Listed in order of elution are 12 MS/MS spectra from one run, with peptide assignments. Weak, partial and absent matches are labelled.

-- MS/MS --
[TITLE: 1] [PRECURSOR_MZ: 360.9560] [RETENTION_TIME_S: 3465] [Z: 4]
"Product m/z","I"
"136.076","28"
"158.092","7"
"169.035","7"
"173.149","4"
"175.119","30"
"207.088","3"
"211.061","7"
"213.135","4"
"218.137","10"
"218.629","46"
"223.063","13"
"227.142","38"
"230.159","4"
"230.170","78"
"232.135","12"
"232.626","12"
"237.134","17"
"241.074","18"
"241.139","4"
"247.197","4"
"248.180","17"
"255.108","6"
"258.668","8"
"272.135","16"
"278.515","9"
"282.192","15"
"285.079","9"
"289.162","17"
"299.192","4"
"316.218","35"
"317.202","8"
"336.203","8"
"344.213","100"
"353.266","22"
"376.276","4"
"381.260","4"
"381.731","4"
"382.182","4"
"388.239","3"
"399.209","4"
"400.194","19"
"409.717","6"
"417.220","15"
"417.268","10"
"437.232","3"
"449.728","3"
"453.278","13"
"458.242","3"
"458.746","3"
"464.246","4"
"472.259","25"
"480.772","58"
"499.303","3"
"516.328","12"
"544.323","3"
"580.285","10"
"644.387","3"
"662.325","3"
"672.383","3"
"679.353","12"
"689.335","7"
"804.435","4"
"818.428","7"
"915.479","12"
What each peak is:
175.119 y1+ +R
289.162 y2+ +N
417.220 y3+ +Q
580.285 y4+ +Y
679.353 y5+ +V
480.772 y7++ +PR[+28.0313]
344.213 b1+ +[+229.1629]-N
241.139 b2++ +H
381.731 b4++ +PR[+28.0313]
158.092 y1-NH3+
272.135 y2-NH3+
399.209 y3-H2O+
400.194 y3-NH3+
662.325 y5-NH3+
472.259 y7-NH3++
464.246 b2-NH3+
232.135 b2-H2O++
232.626 b2-NH3++
316.218 a1+
453.278 a2+
282.192 int PR[+28.0313]
381.260 int PR[+28.0313]V
544.323 int PR[+28.0313]VY
672.383 int PR[+28.0313]VYQ
136.076 immonium Y
230.170 cleaved tag
Rank 1: [+229.1629]-NHPR[+28.0313]VYQNR
Posterior probability: 85%
PTMs: a TMT 6/10/11-plex tag on the N-terminus and dimethylation on R4 | Elemental formula: C60[13C]4H102N21[15N]O16 | Explained intensity: 60%

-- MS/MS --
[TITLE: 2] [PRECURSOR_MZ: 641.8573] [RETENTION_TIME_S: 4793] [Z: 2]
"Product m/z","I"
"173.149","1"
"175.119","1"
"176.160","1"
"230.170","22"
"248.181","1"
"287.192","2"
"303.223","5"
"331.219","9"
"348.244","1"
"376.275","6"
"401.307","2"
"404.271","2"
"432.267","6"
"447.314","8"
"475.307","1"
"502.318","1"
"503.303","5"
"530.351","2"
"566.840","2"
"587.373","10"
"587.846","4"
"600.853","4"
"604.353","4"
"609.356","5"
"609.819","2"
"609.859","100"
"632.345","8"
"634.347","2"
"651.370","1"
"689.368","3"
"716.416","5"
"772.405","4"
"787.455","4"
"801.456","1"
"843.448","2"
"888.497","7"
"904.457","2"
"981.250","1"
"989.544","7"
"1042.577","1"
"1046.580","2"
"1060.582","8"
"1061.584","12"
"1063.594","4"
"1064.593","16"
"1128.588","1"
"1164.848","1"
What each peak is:
376.275 y1+ +K[+229.1629]
447.314 y2+ +A
651.370 y4+ +GM[+15.9949]
331.219 b1+ +[+229.1629]-T
432.267 b2+ +T
503.303 b3+ +A
632.345 b4+ +E
689.368 b5+ +G
530.351 y3-CH4SO+
587.373 y4-CH4SO+
634.347 y4-NH3+
716.416 y5-CH4SO+
787.455 y6-CH4SO+
888.497 y7-CH4SO+
772.405 b6-CH4SO+
843.448 b7-CH4SO+
303.223 a1+
404.271 a2+
475.307 a3+
604.353 a4+
609.859 precursor-CH4SO++
230.170 cleaved tag
Rank 1: [+229.1629]-TTAEGM[+15.9949]AK[+229.1629]
Posterior probability: 99%
PTMs: a TMT 6/10/11-plex tag on the N-terminus, oxidation on M6 and a TMT 6/10/11-plex tag on K8 | Elemental formula: C48[13C]8H97N11[15N]2O18S | Explained intensity: 72%

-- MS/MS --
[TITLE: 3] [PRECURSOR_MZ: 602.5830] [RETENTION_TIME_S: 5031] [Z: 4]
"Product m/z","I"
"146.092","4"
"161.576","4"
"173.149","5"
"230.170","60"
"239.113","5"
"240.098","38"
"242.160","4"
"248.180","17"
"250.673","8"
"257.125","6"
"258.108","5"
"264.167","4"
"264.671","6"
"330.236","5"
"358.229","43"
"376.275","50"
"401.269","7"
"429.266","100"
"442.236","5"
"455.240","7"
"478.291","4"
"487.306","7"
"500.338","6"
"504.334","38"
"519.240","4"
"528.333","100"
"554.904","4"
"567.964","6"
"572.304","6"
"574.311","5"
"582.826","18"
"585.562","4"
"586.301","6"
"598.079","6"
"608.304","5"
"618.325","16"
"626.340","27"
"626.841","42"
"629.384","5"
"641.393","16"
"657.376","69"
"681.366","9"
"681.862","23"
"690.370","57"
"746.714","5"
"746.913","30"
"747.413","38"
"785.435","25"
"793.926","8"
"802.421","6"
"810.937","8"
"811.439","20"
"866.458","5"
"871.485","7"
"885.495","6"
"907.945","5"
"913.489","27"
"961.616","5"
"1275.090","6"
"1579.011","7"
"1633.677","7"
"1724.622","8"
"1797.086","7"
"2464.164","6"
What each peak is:
376.275 y1+ +K[+229.1629]
504.334 y2+ +Q
641.393 y3+ +H
871.485 y5+ +ET
582.826 y7++ +HR
626.340 y8++ +S
690.370 y9++ +Q
746.913 y10++ +I
810.937 y11++ +Q
358.229 b1+ +[+229.1629]-Q
429.266 b2+ +A
528.333 b3+ +V
657.376 b4+ +E
785.435 b5+ +Q
913.489 b6+ +Q
487.306 y2-NH3+
574.311 y7-NH3++
681.862 y9-NH3++
802.421 y11-NH3++
866.458 y12-NH3++
330.236 a1+
401.269 a2+
500.338 a3+
629.384 a4+
885.495 a6+
239.113 int TH
240.098 int EQ-H2O
257.125 int QQ
258.108 int EQ
230.170 cleaved tag
626.841 y8++ isotope
747.413 y10++ isotope
811.439 y11++ isotope
Rank 1: [+229.1629]-QAVEQQIQSHRETHQK[+229.1629] via the M+2 peak
Posterior probability: 99%
PTMs: a TMT 6/10/11-plex tag on the N-terminus and a TMT 6/10/11-plex tag on K16 | Elemental formula: C96[13C]8H171N31[15N]2O32 | Explained intensity: 82%

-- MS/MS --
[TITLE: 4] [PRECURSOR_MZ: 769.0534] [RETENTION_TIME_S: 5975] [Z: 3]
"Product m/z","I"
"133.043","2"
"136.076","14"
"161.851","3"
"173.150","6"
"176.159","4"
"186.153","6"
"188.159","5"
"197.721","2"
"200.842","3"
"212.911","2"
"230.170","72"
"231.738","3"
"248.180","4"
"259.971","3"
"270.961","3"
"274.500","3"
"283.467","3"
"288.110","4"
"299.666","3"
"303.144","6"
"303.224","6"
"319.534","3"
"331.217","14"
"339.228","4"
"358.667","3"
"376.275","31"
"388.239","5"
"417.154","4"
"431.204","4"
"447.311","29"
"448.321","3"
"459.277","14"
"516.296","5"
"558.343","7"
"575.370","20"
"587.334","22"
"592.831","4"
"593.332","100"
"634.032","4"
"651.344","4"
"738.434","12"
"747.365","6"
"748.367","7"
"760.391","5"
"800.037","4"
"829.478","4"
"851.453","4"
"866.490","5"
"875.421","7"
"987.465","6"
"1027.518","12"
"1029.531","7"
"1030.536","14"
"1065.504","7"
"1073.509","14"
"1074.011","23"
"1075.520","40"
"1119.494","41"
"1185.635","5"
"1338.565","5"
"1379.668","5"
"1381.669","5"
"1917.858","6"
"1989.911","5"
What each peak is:
376.275 y1+ +K[+229.1629]
447.311 y2+ +A
575.370 y3+ +Q
738.434 y4+ +Y
866.490 y5+ +Q
593.332 y7++ +YR
987.465 y15++
331.217 b1+ +[+229.1629]-T
388.239 b2+ +G
459.277 b3+ +A
516.296 b4+ +G
587.334 b5+ +A
747.365 b6+ +C[+57.0215]
875.421 b7+ +Q
1119.494 b9+ +ED
558.343 y3-NH3+
303.224 a1+
417.154 int GAC[+57.0215]Q
133.043 immonium C(cam)
136.076 immonium Y
230.170 cleaved tag
748.367 b6+ isotope
Rank 1: [+229.1629]-TGAGAC[+57.0215]QEDYRQYQAK[+229.1629] via the M+1 peak
Posterior probability: 99%
PTMs: a TMT 6/10/11-plex tag on the N-terminus, carbamidomethylation on C6 and a TMT 6/10/11-plex tag on K16 | Elemental formula: C92[13C]8H156N26[15N]2O32S | Explained intensity: 63%

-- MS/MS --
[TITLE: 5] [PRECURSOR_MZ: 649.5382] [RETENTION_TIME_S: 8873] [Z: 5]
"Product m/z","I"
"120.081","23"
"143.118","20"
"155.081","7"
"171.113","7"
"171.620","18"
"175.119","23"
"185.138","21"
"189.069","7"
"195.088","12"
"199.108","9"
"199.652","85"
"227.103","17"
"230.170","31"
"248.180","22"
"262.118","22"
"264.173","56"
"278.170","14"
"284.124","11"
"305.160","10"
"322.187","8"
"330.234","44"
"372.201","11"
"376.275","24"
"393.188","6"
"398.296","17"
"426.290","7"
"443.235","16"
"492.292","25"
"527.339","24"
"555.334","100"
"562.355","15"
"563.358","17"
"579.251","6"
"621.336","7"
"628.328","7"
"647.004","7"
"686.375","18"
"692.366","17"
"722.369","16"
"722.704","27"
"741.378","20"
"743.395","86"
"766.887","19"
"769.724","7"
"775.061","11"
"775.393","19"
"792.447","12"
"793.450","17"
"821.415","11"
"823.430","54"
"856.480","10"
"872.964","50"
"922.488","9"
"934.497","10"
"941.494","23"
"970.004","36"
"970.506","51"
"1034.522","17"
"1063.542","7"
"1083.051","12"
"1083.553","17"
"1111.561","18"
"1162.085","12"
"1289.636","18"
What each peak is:
175.119 y1+ +R
322.187 y2+ +F
492.292 y4+ +AV
621.336 y5+ +E
692.366 y6+ +A
821.415 y7+ +E
934.497 y8+ +L
1063.542 y9+ +E
1289.636 y11+ +PE
766.887 y13++ +SR
823.430 y14++ +L
872.964 y15++ +V
941.494 y16++ +H
970.004 y17++ +G
647.004 y17+++
1034.522 y18++ +E
1083.051 y19++ +P
722.369 y19+++
1111.561 y20++ +G
741.378 y20+++
1162.085 y21++ +T
775.061 y21+++
305.160 y2-NH3+
426.290 b2-CH4SO+
555.334 b3-CH4SO+
686.375 b4-CH4SO+
743.395 b5-CH4SO+
856.480 b6-CH4SO+
284.124 int GPE
120.081 immonium F
230.170 cleaved tag
722.704 y19+++ isotope
775.393 y21+++ isotope
970.506 y17++ isotope
1083.553 y19++ isotope
Rank 1: [+229.1629]-M[+15.9949]LEMGITGPEGHVLSRPEELEAEAVFR via the M+1 peak
Posterior probability: 70%
Other contenders: [+229.1629]-MLEM[+15.9949]GITGPEGHVLSRPEELEAEAVFR via the M+1 peak (20%)
The fragments leave the site open.

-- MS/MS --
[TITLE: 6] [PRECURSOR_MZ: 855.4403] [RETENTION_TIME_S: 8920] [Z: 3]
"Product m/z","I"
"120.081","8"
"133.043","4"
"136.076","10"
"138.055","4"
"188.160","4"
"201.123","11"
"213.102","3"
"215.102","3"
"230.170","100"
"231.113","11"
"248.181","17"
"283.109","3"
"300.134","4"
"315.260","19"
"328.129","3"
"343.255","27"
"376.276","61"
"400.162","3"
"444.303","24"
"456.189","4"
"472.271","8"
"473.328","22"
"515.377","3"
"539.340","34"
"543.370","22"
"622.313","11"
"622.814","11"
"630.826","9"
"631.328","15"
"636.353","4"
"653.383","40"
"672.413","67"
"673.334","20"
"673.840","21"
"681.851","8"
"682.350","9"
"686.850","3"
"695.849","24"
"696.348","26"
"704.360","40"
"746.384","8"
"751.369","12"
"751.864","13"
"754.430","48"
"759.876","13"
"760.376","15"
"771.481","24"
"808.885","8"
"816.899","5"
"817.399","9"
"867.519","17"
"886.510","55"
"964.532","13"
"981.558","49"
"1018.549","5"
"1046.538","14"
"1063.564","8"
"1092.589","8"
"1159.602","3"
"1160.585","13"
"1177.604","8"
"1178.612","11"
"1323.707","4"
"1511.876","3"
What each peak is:
376.276 y1+ +K[+229.1629]
539.340 y2+ +Y
653.383 y3+ +N
754.430 y4+ +T
867.519 y5+ +L
981.558 y6+ +N
343.255 b1+ +[+229.1629]-L
444.303 b2+ +T
543.370 b3+ +V
672.413 b4+ +E
771.481 b5+ +V
886.510 b6+ +D
1046.538 b7+ +C[+57.0215]
1160.585 b8+ +N
636.353 y3-NH3+
964.532 y6-NH3+
1092.589 y7-NH3+
315.260 a1+
515.377 a3+
1018.549 a7+
201.123 int TV
215.102 int VD
120.081 immonium F
133.043 immonium C(cam)
136.076 immonium Y
230.170 cleaved tag
Rank 1: [+229.1629]-LTVEVDC[+57.0215]NM[+15.9949]FQNLTNYK[+229.1629] via the M+1 peak
Posterior probability: 99%
PTMs: a TMT 6/10/11-plex tag on the N-terminus, carbamidomethylation on C7, oxidation on M9 and a TMT 6/10/11-plex tag on K17 | Elemental formula: C106[13C]8H181N25[15N]2O35S2 | Explained intensity: 63%

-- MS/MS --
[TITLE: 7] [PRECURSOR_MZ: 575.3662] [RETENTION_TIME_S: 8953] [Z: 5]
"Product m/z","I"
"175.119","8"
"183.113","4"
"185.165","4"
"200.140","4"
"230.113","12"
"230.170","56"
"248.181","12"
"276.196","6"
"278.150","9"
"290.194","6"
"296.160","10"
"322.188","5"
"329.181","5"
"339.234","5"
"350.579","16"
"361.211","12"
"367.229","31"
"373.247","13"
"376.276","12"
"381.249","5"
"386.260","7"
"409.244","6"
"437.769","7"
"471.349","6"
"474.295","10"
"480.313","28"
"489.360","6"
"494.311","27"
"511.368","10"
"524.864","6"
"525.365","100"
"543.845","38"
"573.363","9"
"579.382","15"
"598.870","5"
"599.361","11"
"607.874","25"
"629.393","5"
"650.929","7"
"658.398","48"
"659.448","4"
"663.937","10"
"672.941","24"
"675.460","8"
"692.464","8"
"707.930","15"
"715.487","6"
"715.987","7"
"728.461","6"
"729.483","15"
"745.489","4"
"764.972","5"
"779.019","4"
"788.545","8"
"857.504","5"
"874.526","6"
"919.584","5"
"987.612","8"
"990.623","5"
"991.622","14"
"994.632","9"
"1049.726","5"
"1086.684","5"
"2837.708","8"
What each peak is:
175.119 y1+ +R
745.489 y4+ +VNK[+229.1629]
373.247 y4++
874.526 y5+ +E
437.769 y5++
987.612 y6+ +I
494.311 y6++
1086.684 y7+ +V
543.845 y7++
607.874 y8++ +Q
658.398 y9++ +T
707.930 y10++ +V
367.229 b1+ +[+229.1629]-H
480.313 b2+ +I
579.382 b3+ +V
290.194 b3++
692.464 b4+ +L
1049.726 b5+ +K[+229.1629]
525.365 b5++
350.579 b5+++
672.941 b8++ +PPT
729.483 b9++ +I
779.019 b10++ +V
629.393 y3-NH3+
728.461 y4-NH3+
857.504 y5-NH3+
598.870 y8-H2O++
599.361 y8-NH3++
663.937 b8-H2O++
339.234 a1+
230.113 int TQ
278.150 int PPT-H2O
296.160 int PPT
329.181 int VTQ
409.244 int PPTI
471.349 int LK[+229.1629]
230.170 cleaved tag
Rank 1: [+229.1629]-HIVLK[+229.1629]PPTIVTQVIEVNK[+229.1629]R via the M+1 peak
Posterior probability: 99%
PTMs: a TMT 6/10/11-plex tag on the N-terminus, a TMT 6/10/11-plex tag on K5 and a TMT 6/10/11-plex tag on K18 | Elemental formula: C124[13C]12H234N31[15N]3O32 | Explained intensity: 75%

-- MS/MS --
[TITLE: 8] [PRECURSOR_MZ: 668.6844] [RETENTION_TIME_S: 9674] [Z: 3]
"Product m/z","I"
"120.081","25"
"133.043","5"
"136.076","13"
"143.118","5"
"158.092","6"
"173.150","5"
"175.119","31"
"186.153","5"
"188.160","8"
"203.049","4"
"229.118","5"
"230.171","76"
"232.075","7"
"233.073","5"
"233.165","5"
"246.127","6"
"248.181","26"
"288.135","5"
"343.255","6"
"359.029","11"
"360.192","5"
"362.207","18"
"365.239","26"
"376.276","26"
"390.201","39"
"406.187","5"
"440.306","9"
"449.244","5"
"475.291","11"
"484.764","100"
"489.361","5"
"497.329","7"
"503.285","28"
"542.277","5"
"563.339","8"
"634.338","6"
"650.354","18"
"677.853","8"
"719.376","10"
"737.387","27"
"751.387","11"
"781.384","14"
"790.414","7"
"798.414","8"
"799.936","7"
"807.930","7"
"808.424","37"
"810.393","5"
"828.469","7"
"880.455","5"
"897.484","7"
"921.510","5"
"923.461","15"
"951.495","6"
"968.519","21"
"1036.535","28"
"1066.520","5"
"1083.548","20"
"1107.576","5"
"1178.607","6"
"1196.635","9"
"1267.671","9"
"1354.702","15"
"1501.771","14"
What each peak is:
175.119 y1+ +R
503.285 y5+
650.354 y6+ +F
737.387 y7+ +S
808.424 y8+ +A
921.510 y9+ +L
1083.548 b9+
1267.671 b11+ +LA
1354.702 b12+ +S
1501.771 b13+ +F
158.092 y1-NH3+
719.376 y7-H2O+
360.192 y7-H2O++
790.414 y8-H2O+
1066.520 b9-NH3+
1178.607 b10-H2O+
120.081 immonium F
230.171 cleaved tag
Rank 1: [+229.1629]-GD[-18.0106]ADQASNILASFGLSAR
Posterior probability: 15%
Other contenders: [+229.1629]-GDAD[-18.0106]QASNILASFGLSAR (15%); [+229.1629]-GDADQAS[-18.0106]NILASFGLSAR (5%)
The fragments leave the site open.

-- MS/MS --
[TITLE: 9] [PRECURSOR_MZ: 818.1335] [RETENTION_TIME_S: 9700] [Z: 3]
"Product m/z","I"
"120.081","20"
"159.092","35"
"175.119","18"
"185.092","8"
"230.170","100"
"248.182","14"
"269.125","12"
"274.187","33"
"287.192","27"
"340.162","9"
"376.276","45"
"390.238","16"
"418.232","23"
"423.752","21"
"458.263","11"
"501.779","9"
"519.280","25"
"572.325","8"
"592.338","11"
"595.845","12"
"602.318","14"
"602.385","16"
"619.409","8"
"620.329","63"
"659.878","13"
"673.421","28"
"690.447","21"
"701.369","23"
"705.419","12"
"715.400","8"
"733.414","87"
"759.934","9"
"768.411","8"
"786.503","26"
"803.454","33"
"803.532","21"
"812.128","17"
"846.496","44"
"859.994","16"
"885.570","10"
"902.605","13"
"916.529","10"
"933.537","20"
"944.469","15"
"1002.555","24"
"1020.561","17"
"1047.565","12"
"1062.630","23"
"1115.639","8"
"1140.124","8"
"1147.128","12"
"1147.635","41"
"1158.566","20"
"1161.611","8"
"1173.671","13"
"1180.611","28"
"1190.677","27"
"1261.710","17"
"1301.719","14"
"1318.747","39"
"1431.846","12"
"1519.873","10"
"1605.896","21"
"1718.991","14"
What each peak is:
376.276 y1+ +K[+229.1629]
619.409 y3+ +SR
690.447 y4+ +A
803.532 y5+ +I
902.605 y6+ +V
1062.630 y7+ +C[+57.0215]
595.845 y8++ +Q
1318.747 y10+ +GA
659.878 y10++
759.934 y12++ +SL
1605.896 y13+ +S
803.454 y13++
1718.991 y14+ +L
859.994 y14++
916.529 y15++ +L
287.192 b1+ +[+229.1629]-G
418.232 b2+ +M
519.280 b3+ +T
620.329 b4+ +T
733.414 b5+ +L
846.496 b6+ +L
933.537 b7+ +S
1020.561 b8+ +S
1190.677 b10+ +LG
1261.710 b11+ +A
602.385 y3-NH3+
673.421 y4-NH3+
786.503 y5-NH3+
885.570 y6-NH3+
1173.671 y8-NH3+
1301.719 y10-NH3+
602.318 b4-H2O+
715.400 b5-H2O+
1002.555 b8-H2O+
1115.639 b9-H2O+
390.238 a2+
592.338 a4+
705.419 a5+
812.128 precursor-NH3+++
230.170 cleaved tag
Rank 1: [+229.1629]-GMTTLLSSLGAQC[+57.0215]VIASRK[+229.1629] via the M+1 peak
Posterior probability: 99%
PTMs: a TMT 6/10/11-plex tag on the N-terminus, carbamidomethylation on C13 and a TMT 6/10/11-plex tag on K19 | Elemental formula: C99[13C]8H189N27[15N]2O31S2 | Explained intensity: 71%

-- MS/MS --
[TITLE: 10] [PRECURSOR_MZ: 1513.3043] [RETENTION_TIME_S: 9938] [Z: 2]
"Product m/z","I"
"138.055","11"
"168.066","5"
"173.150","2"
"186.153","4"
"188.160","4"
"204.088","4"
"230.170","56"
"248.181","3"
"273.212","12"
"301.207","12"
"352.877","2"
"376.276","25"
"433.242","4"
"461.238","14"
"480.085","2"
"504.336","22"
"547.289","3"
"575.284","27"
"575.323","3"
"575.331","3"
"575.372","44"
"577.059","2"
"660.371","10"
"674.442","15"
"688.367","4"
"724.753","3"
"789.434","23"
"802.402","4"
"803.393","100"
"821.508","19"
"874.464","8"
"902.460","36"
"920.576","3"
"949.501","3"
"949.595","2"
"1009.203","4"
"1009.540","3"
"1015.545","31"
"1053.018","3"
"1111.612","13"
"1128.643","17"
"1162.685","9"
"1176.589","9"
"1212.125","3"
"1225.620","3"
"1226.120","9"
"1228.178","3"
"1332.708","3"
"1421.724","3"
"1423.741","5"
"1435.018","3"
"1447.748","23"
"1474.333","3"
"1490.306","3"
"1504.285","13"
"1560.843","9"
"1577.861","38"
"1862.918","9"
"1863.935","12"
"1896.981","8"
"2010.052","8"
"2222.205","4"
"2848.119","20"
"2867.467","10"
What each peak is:
376.276 y1+ +K[+229.1629]
504.336 y2+ +Q
575.372 y3+ +A
674.442 y4+ +V
821.508 y5+ +F
920.576 y6+ +V
1162.685 y8+ +QN
1577.861 y12+
789.434 y12++
1896.981 y15+ +GFD
2010.052 y16+ +L
2222.205 y18+ +VI
1111.612 y18++
301.207 b1+ +[+229.1629]-A
461.238 b2+ +C[+57.0215]
575.284 b3+ +N
688.367 b4+ +L
803.393 b5+ +D
902.460 b6+ +V
1015.545 b7+ +I
1332.708 b10+ +LGF
1447.748 b11+ +D
1862.918 b15+
1053.018 b17++ +QN
1225.620 b20++ +VFV
1560.843 y12-NH3+
273.212 a1+
433.242 a2+
547.289 a3+
660.371 a4+
874.464 a6+
1504.285 precursor-NH3++
230.170 cleaved tag
1226.120 b20++ isotope
1863.935 b15+ isotope
Rank 1: [+229.1629]-AC[+57.0215]NLDVILGFDGSRDQNVFVAQK[+229.1629] via the M+1 peak
Posterior probability: 99%
PTMs: a TMT 6/10/11-plex tag on the N-terminus, carbamidomethylation on C2 and a TMT 6/10/11-plex tag on K23 | Elemental formula: C127[13C]8H216N34[15N]2O40S | Explained intensity: 82%

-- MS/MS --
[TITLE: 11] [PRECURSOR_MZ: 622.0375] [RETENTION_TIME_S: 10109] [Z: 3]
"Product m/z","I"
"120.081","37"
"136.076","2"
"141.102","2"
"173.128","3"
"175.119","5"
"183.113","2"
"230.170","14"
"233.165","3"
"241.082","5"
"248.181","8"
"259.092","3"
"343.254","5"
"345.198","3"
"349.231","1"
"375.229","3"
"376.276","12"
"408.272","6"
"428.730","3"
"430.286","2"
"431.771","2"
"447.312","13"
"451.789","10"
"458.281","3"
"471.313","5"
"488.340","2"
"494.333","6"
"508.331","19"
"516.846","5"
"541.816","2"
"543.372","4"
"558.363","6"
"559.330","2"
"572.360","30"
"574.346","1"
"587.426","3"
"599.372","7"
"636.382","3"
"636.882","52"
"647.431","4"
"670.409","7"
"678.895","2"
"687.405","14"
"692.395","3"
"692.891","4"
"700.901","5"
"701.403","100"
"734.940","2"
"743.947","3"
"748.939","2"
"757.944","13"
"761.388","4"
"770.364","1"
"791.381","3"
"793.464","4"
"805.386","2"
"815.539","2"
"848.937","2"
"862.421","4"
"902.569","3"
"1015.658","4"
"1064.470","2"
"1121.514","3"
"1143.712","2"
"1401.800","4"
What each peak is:
587.426 b1+ +[+229.1629]-K[+229.1629]
815.539 b3+ +VE
408.272 b3++
902.569 b4+ +S
451.789 b4++
1015.658 b5+ +L
508.331 b5++
1143.712 b6+ +Q
572.360 b6++
636.882 b7++ +E
1401.800 b8+ +E
701.403 b8++
757.944 b9++ +I
793.464 b10++ +A
692.395 b8-H2O++
692.891 b8-NH3++
748.939 b9-H2O++
241.082 int EE-H2O
259.092 int EE
120.081 immonium F
230.170 cleaved tag
Rank 1: [+229.1629]-K[+229.1629]VESLQEEIAFL
Posterior probability: 90%
PTMs: a TMT 6/10/11-plex tag on the N-terminus and a TMT 6/10/11-plex tag on K1 | Elemental formula: C80[13C]8H144N16[15N]2O25 | Explained intensity: 65%

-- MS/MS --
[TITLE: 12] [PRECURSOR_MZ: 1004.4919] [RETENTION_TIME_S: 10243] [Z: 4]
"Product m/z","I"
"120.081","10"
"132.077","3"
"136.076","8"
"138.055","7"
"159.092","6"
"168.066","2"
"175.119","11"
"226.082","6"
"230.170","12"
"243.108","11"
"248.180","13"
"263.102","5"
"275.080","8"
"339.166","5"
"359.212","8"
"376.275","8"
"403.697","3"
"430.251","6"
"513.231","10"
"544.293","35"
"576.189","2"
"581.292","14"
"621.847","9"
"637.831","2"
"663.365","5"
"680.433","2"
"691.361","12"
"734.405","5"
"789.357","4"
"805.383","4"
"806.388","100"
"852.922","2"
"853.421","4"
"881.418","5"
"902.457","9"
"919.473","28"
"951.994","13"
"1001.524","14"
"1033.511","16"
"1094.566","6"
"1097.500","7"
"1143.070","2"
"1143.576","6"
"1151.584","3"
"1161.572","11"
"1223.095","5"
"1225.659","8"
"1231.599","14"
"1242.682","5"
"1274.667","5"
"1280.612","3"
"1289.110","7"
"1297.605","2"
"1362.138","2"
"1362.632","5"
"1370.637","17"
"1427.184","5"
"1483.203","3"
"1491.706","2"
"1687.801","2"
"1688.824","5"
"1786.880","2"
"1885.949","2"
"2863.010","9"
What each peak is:
175.119 y1+ +R
680.433 y5+
1242.682 y10+
621.847 y10++
852.922 y14++
902.457 y15++ +V
951.994 y16++ +V
1001.524 y17++ +V
1094.566 y18++ +W
1151.584 y19++ +N
1231.599 y20++ +C[+57.0215]
1289.110 y21++ +D
1370.637 y22++ +Y
1427.184 y23++ +L
359.212 b1+ +[+229.1629]-E
430.251 b2+ +A
544.293 b3+ +N
691.361 b4+ +F
806.388 b5+ +D
919.473 b6+ +I
1033.511 b7+ +N
1161.572 b8+ +Q
1274.667 b9+ +L
1280.612 b30+++
1225.659 y10-NH3+
663.365 y11-H2O++
1687.801 y14-NH3+
1786.880 y15-NH3+
1885.949 y16-NH3+
1143.070 y19-NH3++
1223.095 y20-NH3++
1362.138 y22-NH3++
789.357 b5-NH3+
243.108 int NQ
263.102 int FD
275.080 int C[+57.0215]N
576.189 int DC[+57.0215]NW
120.081 immonium F
136.076 immonium Y
159.092 immonium W
230.170 cleaved tag
853.421 y14++ isotope
1143.576 y19-NH3++ isotope
1362.632 y22-NH3++ isotope
Rank 1: [+229.1629]-EANFDINQLYDC[+57.0215]NWVVVNC[+57.0215]STPGNFFHVLRR via the M+1 peak
Posterior probability: 99%
PTMs: a TMT 6/10/11-plex tag on the N-terminus, carbamidomethylation on C12 and carbamidomethylation on C19 | Elemental formula: C176[13C]4H266N49[15N]O51S2 | Explained intensity: 79%

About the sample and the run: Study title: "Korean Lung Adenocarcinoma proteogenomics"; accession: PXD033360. This sample is of Homo sapiens origin. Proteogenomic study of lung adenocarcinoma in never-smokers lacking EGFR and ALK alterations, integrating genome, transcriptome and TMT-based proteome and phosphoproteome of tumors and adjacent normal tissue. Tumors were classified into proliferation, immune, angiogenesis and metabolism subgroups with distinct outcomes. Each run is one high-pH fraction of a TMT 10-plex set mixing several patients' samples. Sample conditions: material: lung tissue; clinical group: never-smoker lung adenocarcinoma without EGFR or ALK alteration; extract: tryptic peptides, high-pH reversed-phase fraction, global proteome; fraction: 8. Digested with trypsin. Precursors were fragmented using HCD; instrument: Q Exactive.